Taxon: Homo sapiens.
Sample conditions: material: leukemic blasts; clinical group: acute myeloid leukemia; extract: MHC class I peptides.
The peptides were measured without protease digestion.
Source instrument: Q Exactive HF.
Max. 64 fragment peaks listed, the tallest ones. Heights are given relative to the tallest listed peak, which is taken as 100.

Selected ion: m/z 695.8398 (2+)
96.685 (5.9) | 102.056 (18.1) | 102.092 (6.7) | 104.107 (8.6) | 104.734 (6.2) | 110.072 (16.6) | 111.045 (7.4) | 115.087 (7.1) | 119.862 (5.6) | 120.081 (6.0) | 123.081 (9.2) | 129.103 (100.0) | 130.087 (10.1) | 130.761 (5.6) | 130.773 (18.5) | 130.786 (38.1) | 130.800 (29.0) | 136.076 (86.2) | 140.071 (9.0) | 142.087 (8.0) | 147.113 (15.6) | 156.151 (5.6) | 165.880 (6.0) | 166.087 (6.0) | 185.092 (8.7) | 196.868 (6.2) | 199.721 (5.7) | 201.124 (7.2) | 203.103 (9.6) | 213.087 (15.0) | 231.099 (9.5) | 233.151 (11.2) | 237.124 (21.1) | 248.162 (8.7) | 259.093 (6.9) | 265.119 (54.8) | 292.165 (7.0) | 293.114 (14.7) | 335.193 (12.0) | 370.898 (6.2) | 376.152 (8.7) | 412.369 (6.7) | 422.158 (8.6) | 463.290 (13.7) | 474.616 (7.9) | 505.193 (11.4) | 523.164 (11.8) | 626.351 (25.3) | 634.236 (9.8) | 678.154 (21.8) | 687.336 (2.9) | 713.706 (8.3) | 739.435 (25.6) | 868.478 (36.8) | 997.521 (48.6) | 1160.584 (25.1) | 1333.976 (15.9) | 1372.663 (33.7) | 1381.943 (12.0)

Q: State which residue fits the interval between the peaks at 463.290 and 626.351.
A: Difference 163.061, in line with tyrosine (Y) (residue mass 163.063).

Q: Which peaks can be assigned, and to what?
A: 147.113 [y1]; 248.162 [y2]; 335.193 [y3]; 463.290 [y4]; 626.351 [y5]; 739.435 [y6]; 868.478 [y7]; 997.521 [y8]; 1160.584 [y9]; 231.099 [b2]; 129.103 [y1-18]; 130.087 [y1-17]; 213.087 [b2-18]; 376.152 [b3-18]; 505.193 [b4-18]; 634.236 [b5-18]; 102.056 [a1]; 203.103 [a2]; 237.124 [int TY-28]; 259.093 [int EE]; 265.119 [int TY]; 292.165 [int YK]; 293.114 [int YE]; 422.158 [int YEE]; 136.076 [immonium Y]

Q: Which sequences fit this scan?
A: ETYEEIYKSTK
ID confidence: 99%
Competing matches: n/a

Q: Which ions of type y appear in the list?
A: y1, y2, y3, y4, y5, y6, y7, y8 and y9.

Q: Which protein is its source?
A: U6 snRNA-associated Sm-like protein LSm3 (LSM3, P62310), residues 69 to 79.